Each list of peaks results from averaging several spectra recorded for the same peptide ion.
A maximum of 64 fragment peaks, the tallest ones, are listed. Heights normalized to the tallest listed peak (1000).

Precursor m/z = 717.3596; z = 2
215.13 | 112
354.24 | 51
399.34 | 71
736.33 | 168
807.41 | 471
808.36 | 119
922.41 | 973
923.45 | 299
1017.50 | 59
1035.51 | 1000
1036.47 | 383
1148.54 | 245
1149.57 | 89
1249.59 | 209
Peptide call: LATIIDAEEDSTR
Confidence: 99%
Mods: none
Formula: C59H100N16O25
Cleavages seen: 6 of 12
Source protein: Enterobactin synthase component F (entF, P11454)
Position in protein: 1038-1050
Peak assignments: {"399.34": "b4", "736.33": "y6", "807.41": "y7", "808.36": "y7 isotope", "922.41": "y8", "923.45": "y8 isotope", "1017.50": "y9-H2O", "1035.51": "y9", "1036.47": "y9 isotope", "1148.54": "y10", "1149.57": "y10 isotope", "1249.59": "y11"}

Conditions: The sample material stems from Escherichia coli. Note that fragmentation was by HCD. MS2 resolution: low (0.5 m/z tolerance).